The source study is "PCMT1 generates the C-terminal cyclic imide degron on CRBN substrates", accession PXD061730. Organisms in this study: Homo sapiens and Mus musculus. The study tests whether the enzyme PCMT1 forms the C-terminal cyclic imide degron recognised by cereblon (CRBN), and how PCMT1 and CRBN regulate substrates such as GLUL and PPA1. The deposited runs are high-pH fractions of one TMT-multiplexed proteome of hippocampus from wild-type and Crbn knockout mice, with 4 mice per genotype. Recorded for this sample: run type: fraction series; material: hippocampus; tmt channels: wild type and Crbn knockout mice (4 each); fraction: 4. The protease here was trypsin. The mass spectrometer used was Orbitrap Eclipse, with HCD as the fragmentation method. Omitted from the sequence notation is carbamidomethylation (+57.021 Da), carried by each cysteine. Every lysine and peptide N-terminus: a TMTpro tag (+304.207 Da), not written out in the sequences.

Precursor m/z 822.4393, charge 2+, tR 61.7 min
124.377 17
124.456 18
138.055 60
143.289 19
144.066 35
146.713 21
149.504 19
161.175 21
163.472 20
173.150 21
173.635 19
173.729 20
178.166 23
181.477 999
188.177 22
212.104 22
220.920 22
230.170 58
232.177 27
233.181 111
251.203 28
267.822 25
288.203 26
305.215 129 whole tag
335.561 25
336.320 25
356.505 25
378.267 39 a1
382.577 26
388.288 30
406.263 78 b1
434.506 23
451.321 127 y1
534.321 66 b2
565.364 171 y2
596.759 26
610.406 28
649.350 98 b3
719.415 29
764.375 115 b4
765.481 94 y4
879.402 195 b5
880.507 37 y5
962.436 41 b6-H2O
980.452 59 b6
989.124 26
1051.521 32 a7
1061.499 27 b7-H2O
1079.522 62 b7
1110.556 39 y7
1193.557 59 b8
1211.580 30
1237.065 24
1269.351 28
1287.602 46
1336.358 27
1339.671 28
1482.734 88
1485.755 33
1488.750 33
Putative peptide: TQDDDTVNK (prob. 0.99)
Modified residues: only the fixed ones | Precursor error: -1.1 ppm | Bonds covered: 8 of 8 | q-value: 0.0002 | Precursor neutral mass: 1642.864 Da